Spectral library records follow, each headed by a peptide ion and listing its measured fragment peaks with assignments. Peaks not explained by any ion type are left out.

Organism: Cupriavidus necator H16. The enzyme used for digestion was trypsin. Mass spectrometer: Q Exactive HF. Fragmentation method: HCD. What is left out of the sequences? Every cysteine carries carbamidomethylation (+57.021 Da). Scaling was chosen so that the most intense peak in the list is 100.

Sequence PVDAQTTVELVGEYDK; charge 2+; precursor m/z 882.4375
129.102 = 11% <y_1-H2O>
130.086 = 6% <y_1-NH3>
136.076 = 8% <immonium Y>
147.113 = 14% <y_1>
159.076 = 4% <DA-CO internal>
169.134 = 100% <a_2>
187.071 = 6% <DA internal>
197.129 = 42% <b_2>
200.103 = 4% <AQ internal>
215.103 = 4% <VD internal>
229.118 = 1% <VE internal>
262.140 = 14% <y_2>
286.140 = 3% <VDA internal>
312.155 = 76% <b_3>
315.130 = 5% <DAQ internal>
355.197 = 11% <a_4>
383.192 = 41% <b_4>
416.177 = 4% <DAQT internal>
425.203 = 21% <y_3>
430.230 = 3% <QTTV internal>
483.256 = 6% <a_5>
493.239 = 3% <b_5-H2O>
494.225 = 3% <b_5-NH3>
511.251 = 33% <b_5>
554.246 = 8% <y_4>
594.289 = 11% <b_6-H2O>
611.267 = 61% <y_5>
612.301 = 5% <b_6>
695.336 = 12% <b_7-H2O>
710.335 = 26% <y_6>
713.348 = 6% <b_7>
794.404 = 10% <b_8-H2O>
812.416 = 4% <b_8>
823.421 = 21% <y_7>
873.434 = 15% <p-H2O^2>
923.443 = 4% <b_9-H2O>
934.449 = 5% <y_8-H2O>
941.457 = 10% <b_9>
952.462 = 34% <y_8>
1036.528 = 3% <b_10-H2O>
1051.531 = 28% <y_9>
1054.542 = 6% <b_10>
1134.567 = 2% <y_10-H2O>
1135.596 = 2% <b_11-H2O>
1152.578 = 45% <y_10>
1235.616 = 4% <y_11-H2O>
1253.626 = 61% <y_11>
1363.682 = 5% <y_12-H2O>
1364.662 = 17% <y_12-NH3>
1381.687 = 24% <y_12>
1452.720 = 19% <y_13>
1549.730 = 3% <y_14-H2O>
1550.735 = 8% <y_14-NH3>
1567.750 = 56% <y_14>
1649.798 = 3% <y_15-NH3>
1666.820 = 7% <y_15>
Confidence: secure, 99%

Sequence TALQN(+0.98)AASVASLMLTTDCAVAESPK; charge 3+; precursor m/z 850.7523
185.092 = 6% <SP internal>
197.129 = 2% <LT-H2O internal>
201.123 = 4% <SL internal>
215.139 = 4% <LT internal>
217.137 = 8% <LM-CO internal>
242.150 = 13% <LQ internal>
244.093 = 5% <QN(+0.98) internal>
244.165 = 26% <y_2>
245.132 = 7% <LM internal>
286.176 = 13% <b_3>
313.187 = 5% <y_3-H2O>
331.198 = 53% <y_3>
357.177 = 6% <LQN(+0.98) internal>
386.168 = 4% <QN(+0.98)AA internal>
414.236 = 6% <b_4>
428.213 = 4% <ALQN(+0.98) internal>
442.230 = 6% <y_4-H2O>
460.240 = 14% <y_4>
511.250 = 3% <b_5-H2O>
513.267 = 4% <y_5-H2O>
529.261 = 6% <b_5>
531.277 = 47% <y_5>
580.767 = 4% <y_11-H2O^2>
582.286 = 4% <b_6-H2O>
600.297 = 7% <b_6>
630.349 = 17% <y_6>
653.325 = 6% <b_7-H2O>
671.337 = 16% <b_7>
701.382 = 14% <y_7>
740.357 = 12% <b_8-H2O>
758.369 = 13% <b_8>
839.426 = 19% <b_9-H2O>
843.408 = 4% <y_8-H2O>
857.435 = 16% <b_9>
861.414 = 28% <y_8>
910.461 = 6% <b_10-H2O>
928.474 = 12% <b_10>
958.428 = 4% <y_9-H2O>
976.440 = 49% <y_9>
997.496 = 39% <b_11-H2O>
1015.506 = 13% <b_11>
1059.476 = 6% <y_10-H2O>
1077.488 = 78% <y_10>
1110.580 = 14% <b_12-H2O>
1128.598 = 7% <b_12>
1160.525 = 8% <y_11-H2O>
1178.536 = 100% <y_11>
1241.618 = 5% <b_13-H2O>
1259.627 = 5% <b_13>
1273.605 = 9% <y_12-H2O>
1291.621 = 49% <y_12>
1404.647 = 7% <y_13-H2O>
1422.663 = 23% <y_13>
1535.734 = 3% <y_14>
1622.777 = 6% <y_15>
Confidence: secure, 98%

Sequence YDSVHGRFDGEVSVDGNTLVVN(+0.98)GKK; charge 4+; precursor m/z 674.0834
185.165 = 8% <LV-CO internal>
186.124 = 8% <GK internal>
187.108 = 4% <SV internal>
187.144 = 7% <TL-CO internal>
199.144 = 4% <VV internal>
213.160 = 7% <LV internal>
215.139 = 7% <TL internal>
251.102 = 7% <a_2>
275.207 = 5% <y_2>
279.097 = 12% <b_2>
301.150 = 9% <N(+0.98)GK internal>
302.134 = 4% <DSV internal>
323.200 = 5% <y_6^2>
332.229 = 28% <y_3>
348.118 = 6% <b_3-H2O>
366.130 = 8% <b_3>
379.742 = 7% <y_7^2>
400.219 = 8% <VN(+0.98)GK internal>
429.246 = 4% <y_4-H2O>
430.265 = 4% <y_8^2>
447.256 = 56% <y_4>
539.243 = 7% <b_9^2>
546.325 = 93% <y_5>
574.261 = 6% <b_16^3>
602.255 = 11% <b_5>
632.274 = 30% <b_11^2>
645.393 = 100% <y_6>
645.954 = 11% <b_18^3>
669.833 = 8% <p-NH3^4>
670.079 = 4% <p-NH3^4 M+1>
681.807 = 32% <b_12^2>
716.318 = 43% <b_13-H2O^2>
725.323 = 52% <b_13^2>
758.477 = 49% <y_7>
765.852 = 22% <b_14-H2O^2>
774.858 = 12% <b_14^2>
823.363 = 5% <b_15-H2O^2>
832.371 = 43% <b_15^2>
852.372 = 5% <b_16-NH3^2>
859.524 = 13% <y_8>
860.882 = 30% <b_16^2>
909.396 = 6% <b_17-NH3^2>
917.903 = 24% <b_17^2>
918.402 = 33% <b_17^2 M+1>
959.422 = 17% <b_18-H2O^2>
959.920 = 34% <b_18-NH3^2>
968.429 = 17% <b_18^2>
968.925 = 28% <b_18^2 M+1>
1016.460 = 8% <b_19-NH3^2>
1024.969 = 4% <b_19^2>
1025.464 = 7% <b_19^2 M+1>
1030.583 = 11% <y_10>
1077.477 = 7% <b_9>
1128.589 = 4% <y_11-NH3>
1145.621 = 6% <y_11>
1263.540 = 10% <b_11>
1362.607 = 11% <b_12>
1449.636 = 4% <b_13>
Confidence: probable, 95%

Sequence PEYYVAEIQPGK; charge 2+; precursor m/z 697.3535
101.071 = 18% <immonium Q>
102.055 = 7% <immonium E>
129.102 = 29% <y_1-H2O>
130.087 = 8% <y_1-NH3>
136.076 = 28% <immonium Y>
143.118 = 6% <VA-CO internal>
147.113 = 17% <y_1>
155.081 = 5% <PG internal>
171.113 = 6% <VA internal>
173.092 = 6% <AE-CO internal>
186.124 = 5% <y_2-H2O>
199.108 = 55% <a_2>
201.087 = 5% <AE internal>
204.135 = 18% <y_2>
215.140 = 15% <EI-CO internal>
226.119 = 5% <QP internal>
227.103 = 94% <b_2>
242.150 = 6% <IQ internal>
243.134 = 6% <EI internal>
265.118 = 12% <EY-CO internal>
283.143 = 4% <QPG internal>
283.176 = 7% <y_3-H2O>
293.113 = 15% <EY internal>
296.161 = 5% <AEI-H2O internal>
299.139 = 9% <YY-CO internal>
300.156 = 5% <VAE internal>
301.187 = 100% <y_3>
314.171 = 6% <AEI internal>
327.134 = 8% <YY internal>
362.172 = 4% <a_3>
390.166 = 50% <b_3>
411.235 = 6% <y_4-H2O>
412.218 = 15% <y_4-NH3>
426.203 = 5% <YYV internal>
429.246 = 11% <y_4>
463.219 = 6% <YVAE internal>
525.234 = 15% <a_4>
542.332 = 9% <y_5>
553.230 = 18% <b_4>
652.295 = 10% <b_5>
671.374 = 8% <y_6>
723.334 = 5% <b_6>
742.409 = 35% <y_7>
841.480 = 24% <y_8>
852.376 = 10% <b_7>
965.462 = 4% <b_8>
1004.541 = 20% <y_9>
1149.593 = 5% <y_10-H2O>
1167.603 = 26% <y_10>
1296.647 = 7% <y_11>
Confidence: secure, 99%